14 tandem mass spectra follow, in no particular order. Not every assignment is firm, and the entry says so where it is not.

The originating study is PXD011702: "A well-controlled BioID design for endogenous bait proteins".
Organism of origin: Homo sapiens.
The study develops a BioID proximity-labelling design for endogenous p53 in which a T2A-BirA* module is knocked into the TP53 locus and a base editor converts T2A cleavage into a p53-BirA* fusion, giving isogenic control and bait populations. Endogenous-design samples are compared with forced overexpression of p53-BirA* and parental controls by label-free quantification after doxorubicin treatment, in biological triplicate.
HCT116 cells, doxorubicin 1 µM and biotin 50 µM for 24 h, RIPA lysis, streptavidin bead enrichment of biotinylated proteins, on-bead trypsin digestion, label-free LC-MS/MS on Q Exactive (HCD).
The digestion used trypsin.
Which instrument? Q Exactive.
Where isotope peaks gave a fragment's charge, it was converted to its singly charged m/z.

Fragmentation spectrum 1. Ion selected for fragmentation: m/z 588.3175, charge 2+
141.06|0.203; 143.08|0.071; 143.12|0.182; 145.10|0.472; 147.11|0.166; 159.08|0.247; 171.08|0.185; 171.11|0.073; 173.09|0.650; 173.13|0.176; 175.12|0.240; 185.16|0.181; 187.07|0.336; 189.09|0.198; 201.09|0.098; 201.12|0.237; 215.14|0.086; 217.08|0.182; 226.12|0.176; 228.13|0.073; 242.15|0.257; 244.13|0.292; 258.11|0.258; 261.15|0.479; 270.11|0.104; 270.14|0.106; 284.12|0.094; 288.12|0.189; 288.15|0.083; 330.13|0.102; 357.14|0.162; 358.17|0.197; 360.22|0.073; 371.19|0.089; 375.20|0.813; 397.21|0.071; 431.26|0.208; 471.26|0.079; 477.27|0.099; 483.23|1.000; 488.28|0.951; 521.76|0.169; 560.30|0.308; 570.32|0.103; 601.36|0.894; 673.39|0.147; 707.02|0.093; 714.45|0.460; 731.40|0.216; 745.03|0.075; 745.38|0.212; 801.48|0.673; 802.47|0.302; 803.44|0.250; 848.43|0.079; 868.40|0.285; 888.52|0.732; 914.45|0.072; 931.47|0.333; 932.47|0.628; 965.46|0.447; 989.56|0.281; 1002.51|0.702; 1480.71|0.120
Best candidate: ADTSSLIINNK, 99%
Annotation: 147.11 y1 | 159.08 a2 | 171.08 int TS-H2O | 173.13 int SL-CO | 187.07 b2 | 189.09 int TS | 201.12 int SL | 217.08 int DT | 228.13 int IN | 244.13 y2-NH3 | 261.15 y2 | 270.11 b3-H2O | 270.14 int SSL-H2O | 288.12 b3 | 288.15 int SSL | 357.14 b4-H2O | 358.17 y3-NH3 | 375.20 y3 | 471.26 y4-NH3 | 488.28 y4 | 601.36 y5 | 714.45 y6 | 801.48 y7 | 888.52 y8 | 989.56 y9

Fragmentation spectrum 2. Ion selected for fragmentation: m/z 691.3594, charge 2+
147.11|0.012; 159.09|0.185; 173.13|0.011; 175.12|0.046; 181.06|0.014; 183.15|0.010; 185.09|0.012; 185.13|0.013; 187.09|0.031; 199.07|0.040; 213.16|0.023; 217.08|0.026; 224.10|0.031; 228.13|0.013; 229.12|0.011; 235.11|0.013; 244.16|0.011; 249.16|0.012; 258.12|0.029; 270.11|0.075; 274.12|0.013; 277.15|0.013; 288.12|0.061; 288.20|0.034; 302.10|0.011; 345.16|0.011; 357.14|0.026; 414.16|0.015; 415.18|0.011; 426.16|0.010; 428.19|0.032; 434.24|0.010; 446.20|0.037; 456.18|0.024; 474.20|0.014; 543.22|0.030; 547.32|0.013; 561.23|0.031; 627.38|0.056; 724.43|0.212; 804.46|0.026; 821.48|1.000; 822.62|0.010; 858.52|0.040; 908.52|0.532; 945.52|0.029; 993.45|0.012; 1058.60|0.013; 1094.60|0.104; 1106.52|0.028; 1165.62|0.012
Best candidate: ESAWSPPPIEIR, 99%
Annotation: 159.09 W immonium | 175.12 y1 | 185.09 int SP | 199.07 b2-H2O | 217.08 b2 | 258.12 int AW | 270.11 b3-H2O | 274.12 int WS | 288.12 b3 | 288.20 y2 | 345.16 int SAW | 446.20 a4 | 456.18 b4-H2O | 474.20 b4 | 543.22 b5-H2O | 561.23 b5 | 627.38 y5 | 724.43 y6 | 804.46 y7-NH3 | 821.48 y7 | 908.52 y8 | 1094.60 y9 | 1165.62 y10

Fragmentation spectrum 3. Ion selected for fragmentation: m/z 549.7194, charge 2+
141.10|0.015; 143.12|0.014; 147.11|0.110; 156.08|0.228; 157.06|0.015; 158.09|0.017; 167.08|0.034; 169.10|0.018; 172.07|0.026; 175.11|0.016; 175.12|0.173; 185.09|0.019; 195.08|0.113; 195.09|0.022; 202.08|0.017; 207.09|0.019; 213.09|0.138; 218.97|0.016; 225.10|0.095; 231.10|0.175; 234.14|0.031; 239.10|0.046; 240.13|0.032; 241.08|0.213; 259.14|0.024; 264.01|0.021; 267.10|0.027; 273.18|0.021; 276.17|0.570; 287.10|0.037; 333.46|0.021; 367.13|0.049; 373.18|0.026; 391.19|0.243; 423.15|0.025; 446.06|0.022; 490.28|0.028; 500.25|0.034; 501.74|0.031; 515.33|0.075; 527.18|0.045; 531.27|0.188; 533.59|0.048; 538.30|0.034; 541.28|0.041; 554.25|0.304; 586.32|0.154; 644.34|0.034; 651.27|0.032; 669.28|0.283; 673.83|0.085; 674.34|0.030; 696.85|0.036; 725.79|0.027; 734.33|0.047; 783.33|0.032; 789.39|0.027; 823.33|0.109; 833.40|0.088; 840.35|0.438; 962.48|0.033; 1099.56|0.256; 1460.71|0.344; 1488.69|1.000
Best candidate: EEGNDYDTR, 99%
Annotation: 158.09 y1-NH3 | 172.07 int GN | 175.12 y1 | 231.10 a2 | 241.08 b2-H2O | 259.14 y2-NH3 | 276.17 y2 | 287.10 int GND | 373.18 y3-H2O | 391.19 y3 | 527.18 b5-H2O | 554.25 y4 | 651.27 y5-H2O | 669.28 y5 | 783.33 y6 | 823.33 y7-NH3 | 840.35 y7

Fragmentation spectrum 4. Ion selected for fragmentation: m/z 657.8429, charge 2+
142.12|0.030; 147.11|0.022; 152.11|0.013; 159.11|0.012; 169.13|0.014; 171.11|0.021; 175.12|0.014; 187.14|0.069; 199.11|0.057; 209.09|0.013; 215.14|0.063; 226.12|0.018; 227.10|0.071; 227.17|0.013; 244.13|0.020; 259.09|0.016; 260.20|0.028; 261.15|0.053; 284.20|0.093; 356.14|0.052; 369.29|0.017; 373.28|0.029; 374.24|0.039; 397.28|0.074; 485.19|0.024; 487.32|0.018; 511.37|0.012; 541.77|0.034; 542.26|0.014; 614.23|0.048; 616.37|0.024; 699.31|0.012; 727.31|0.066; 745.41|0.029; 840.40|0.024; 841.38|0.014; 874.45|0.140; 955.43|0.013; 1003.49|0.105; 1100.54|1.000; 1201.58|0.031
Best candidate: LTPEEEEILNK, 99%
Annotation: 147.11 y1 | 171.11 int TP-CO | 187.14 a2 | 199.11 int TP | 209.09 int PE-H2O | 215.14 b2 | 227.10 int PE | 227.17 int IL | 244.13 y2-NH3 | 259.09 int EE | 261.15 y2 | 284.20 a3 | 356.14 int PEE | 374.24 y3 | 485.19 int PEEE | 487.32 y4 | 541.77 y9-H2O++ | 542.26 y9-NH3++ | 614.23 int PEEEE | 616.37 y5 | 699.31 b6 | 727.31 int PEEEEI | 745.41 y6 | 874.45 y7 | 1003.49 y8 | 1100.54 y9 | 1201.58 y10

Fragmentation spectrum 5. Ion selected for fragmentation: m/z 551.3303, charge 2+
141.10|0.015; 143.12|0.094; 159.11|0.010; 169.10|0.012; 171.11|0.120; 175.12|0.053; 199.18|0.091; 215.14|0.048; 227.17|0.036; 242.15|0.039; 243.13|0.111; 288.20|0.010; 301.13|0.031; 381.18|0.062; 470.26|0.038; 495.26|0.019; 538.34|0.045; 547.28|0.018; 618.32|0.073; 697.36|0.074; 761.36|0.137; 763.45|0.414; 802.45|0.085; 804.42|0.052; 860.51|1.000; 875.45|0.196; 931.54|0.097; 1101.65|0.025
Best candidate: AVAPGLVRYR, 90%
Annotation: 141.10 int AP-CO | 143.12 a2 | 169.10 int AP | 171.11 b2 | 175.12 y1 | 242.15 b3 | 763.45 y6 | 860.51 y7 | 931.54 y8 | 1101.65 prec

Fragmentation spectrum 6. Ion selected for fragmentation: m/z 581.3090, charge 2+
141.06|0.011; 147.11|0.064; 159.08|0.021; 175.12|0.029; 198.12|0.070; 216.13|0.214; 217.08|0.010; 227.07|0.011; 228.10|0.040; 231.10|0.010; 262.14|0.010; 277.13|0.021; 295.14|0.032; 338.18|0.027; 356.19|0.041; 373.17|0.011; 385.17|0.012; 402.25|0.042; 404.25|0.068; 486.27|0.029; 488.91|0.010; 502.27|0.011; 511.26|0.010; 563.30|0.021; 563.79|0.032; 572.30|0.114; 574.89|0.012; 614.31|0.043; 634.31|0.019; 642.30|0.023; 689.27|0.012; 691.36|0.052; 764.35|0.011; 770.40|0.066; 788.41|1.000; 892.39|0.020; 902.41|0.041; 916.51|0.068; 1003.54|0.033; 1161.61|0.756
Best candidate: GTSKPGTESGLK, 99%
Annotation: 141.06 b2-H2O | 147.11 y1 | 159.08 b2 | 198.12 int SK-H2O | 216.13 int SK | 217.08 int ES | 228.10 b3-H2O | 231.10 int TE | 356.19 b4-H2O | 385.17 int PGTE | 404.25 y4 | 502.27 y10++ | 572.30 prec-H2O++ | 691.36 y7 | 770.40 y8-H2O | 788.41 y8 | 902.41 b10 | 916.51 y9 | 1003.54 y10 | 1161.61 prec

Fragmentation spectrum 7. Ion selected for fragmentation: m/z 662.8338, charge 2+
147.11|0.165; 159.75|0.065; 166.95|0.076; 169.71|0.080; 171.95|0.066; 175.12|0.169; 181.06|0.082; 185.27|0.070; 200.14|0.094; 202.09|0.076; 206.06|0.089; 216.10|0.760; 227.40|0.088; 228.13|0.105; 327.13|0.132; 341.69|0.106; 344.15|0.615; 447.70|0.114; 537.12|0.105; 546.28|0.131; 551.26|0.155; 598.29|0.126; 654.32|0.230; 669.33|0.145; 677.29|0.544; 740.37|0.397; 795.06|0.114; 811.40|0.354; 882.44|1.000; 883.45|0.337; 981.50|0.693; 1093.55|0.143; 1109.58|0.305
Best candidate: SQQVAAAAHEANK, 99%
Annotation: 147.11 y1 | 200.14 int QV-CO | 216.10 b2 | 228.13 int QV | 327.13 b3-NH3 | 344.15 b3 | 546.28 y11-H2O++ | 598.29 y5 | 654.32 prec-NH3++ | 669.33 y6 | 740.37 y7 | 811.40 y8 | 882.44 y9 | 981.50 y10 | 1109.58 y11

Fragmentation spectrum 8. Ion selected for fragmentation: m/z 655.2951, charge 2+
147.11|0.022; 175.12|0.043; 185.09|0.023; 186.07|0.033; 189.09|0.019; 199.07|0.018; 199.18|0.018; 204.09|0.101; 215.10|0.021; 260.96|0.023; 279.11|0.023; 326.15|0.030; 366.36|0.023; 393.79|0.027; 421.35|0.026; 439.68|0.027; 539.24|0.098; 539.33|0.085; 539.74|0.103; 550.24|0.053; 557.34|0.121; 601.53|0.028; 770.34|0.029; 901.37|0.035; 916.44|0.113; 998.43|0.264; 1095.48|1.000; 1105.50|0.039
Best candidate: VDPPMGEEGNHK, 90%
Annotation: 147.11 y1 | 215.10 b2 | 326.15 int PPM | 539.24 y10-H2O++ | 539.74 y10-NH3++ | 770.34 y7 | 901.37 y8 | 998.43 y9 | 1095.48 y10

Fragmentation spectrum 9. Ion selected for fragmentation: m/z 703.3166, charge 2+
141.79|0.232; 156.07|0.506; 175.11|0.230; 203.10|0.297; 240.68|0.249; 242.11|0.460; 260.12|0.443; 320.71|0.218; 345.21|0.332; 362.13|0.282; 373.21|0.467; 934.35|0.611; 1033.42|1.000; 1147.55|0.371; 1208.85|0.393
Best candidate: ERIM[Oxidation]NEEDPEK, 60%; or anything else, 40%
Annotation: 373.21 y3 | 1033.42 b8

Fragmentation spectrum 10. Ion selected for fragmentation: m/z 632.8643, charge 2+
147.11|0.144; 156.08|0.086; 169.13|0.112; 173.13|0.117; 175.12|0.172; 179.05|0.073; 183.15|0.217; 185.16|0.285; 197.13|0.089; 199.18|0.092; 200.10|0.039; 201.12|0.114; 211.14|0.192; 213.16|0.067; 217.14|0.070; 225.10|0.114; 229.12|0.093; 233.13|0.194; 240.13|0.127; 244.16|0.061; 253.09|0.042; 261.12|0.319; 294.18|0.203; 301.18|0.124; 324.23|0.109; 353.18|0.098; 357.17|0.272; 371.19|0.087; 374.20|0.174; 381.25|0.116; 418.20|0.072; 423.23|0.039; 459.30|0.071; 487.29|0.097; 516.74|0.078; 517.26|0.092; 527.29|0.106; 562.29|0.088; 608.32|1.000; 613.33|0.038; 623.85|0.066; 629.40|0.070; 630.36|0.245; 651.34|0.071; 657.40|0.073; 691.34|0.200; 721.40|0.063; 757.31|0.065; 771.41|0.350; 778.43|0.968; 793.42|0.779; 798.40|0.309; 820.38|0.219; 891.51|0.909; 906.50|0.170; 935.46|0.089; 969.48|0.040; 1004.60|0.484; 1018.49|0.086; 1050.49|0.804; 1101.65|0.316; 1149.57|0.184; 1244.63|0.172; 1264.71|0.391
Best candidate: YPILGIPQAHR, 99%
Annotation: 175.12 y1 | 233.13 a2 | 261.12 b2 | 324.23 int PIL | 374.20 b3 | 381.25 int PILG | 459.30 a4 | 487.29 b4 | 608.32 y5 | 623.85 prec-H2O++ | 629.40 a6 | 657.40 b6 | 721.40 y6 | 778.43 y7 | 891.51 y8 | 1004.60 y9 | 1101.65 y10 | 1264.71 prec

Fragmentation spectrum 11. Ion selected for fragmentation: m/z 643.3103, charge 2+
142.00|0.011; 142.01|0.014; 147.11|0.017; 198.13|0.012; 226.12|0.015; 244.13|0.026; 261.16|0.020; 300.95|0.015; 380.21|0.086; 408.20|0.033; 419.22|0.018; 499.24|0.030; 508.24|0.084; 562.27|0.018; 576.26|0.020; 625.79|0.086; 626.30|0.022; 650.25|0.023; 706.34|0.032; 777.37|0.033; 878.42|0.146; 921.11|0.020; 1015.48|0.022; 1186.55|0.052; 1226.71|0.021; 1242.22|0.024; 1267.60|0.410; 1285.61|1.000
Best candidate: VGNHTAEGTGTNK, 99%
Annotation: 147.11 y1 | 244.13 y2-NH3 | 261.16 y2 | 380.21 a4 | 408.20 b4 | 419.22 y4 | 499.24 y10-H2O++ | 508.24 y10++ | 562.27 b6-H2O | 706.34 y7 | 777.37 y8 | 878.42 y9 | 1015.48 y10 | 1186.55 y12 | 1285.61 prec

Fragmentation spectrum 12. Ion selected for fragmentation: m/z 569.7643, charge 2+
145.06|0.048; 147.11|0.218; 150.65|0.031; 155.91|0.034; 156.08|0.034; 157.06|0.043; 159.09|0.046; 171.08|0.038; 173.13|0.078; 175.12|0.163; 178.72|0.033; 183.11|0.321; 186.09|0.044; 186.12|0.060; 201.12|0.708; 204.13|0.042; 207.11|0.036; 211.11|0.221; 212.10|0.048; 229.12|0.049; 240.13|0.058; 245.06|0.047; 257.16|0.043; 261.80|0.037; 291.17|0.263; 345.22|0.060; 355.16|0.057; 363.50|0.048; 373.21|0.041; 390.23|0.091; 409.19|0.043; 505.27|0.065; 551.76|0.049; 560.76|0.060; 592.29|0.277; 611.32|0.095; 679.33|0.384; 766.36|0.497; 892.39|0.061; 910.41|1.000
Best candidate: EVGSSSSDVSGK, 99%
Annotation: 145.06 int GS | 147.11 y1 | 186.12 y2-H2O | 201.12 a2 | 204.13 y2 | 211.11 b2-H2O | 229.12 b2 | 291.17 y3 | 355.16 b4-H2O | 373.21 y4-NH3 | 390.23 y4 | 505.27 y5 | 560.76 prec-H2O++ | 592.29 y6 | 679.33 y7 | 766.36 y8 | 892.39 y10-H2O | 910.41 y10

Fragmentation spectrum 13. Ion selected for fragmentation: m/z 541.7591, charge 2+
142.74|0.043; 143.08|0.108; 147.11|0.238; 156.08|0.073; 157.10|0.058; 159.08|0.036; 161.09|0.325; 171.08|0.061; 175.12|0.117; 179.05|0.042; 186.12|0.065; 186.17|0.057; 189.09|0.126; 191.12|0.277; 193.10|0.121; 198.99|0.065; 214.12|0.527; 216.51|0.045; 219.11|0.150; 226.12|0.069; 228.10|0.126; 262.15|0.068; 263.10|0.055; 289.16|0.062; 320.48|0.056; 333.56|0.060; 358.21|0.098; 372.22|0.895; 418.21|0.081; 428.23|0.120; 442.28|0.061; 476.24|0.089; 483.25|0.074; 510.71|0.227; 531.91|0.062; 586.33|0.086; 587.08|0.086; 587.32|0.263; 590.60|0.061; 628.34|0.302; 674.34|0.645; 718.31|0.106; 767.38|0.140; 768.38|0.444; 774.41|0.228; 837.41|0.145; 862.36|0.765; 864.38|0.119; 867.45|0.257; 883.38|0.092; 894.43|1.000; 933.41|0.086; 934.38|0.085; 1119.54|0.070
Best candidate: STGYSSQPGAK, 99%
Annotation: 147.11 y1 | 159.08 int TG | 161.09 a2 | 171.08 b2-H2O | 189.09 b2 | 226.12 int QP | 228.10 b3-H2O | 372.22 y4 | 483.25 y5-NH3 | 587.32 y6 | 674.34 y7 | 837.41 y8 | 894.43 y9

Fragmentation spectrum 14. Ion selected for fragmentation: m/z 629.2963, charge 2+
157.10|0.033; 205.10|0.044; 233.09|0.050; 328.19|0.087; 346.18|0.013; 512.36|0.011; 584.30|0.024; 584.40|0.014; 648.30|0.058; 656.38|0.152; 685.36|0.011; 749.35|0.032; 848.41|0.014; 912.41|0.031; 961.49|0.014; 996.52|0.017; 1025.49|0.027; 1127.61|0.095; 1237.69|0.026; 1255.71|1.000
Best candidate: TMLYTPQEM[Oxidation]K, 90%
Annotation: 205.10 a2 | 233.09 b2 | 346.18 b3 | 584.30 y5-CH4SO | 648.30 y5 | 749.35 y6 | 848.41 y7-CH4SO | 912.41 y7 | 961.49 y8-CH4SO | 1025.49 y8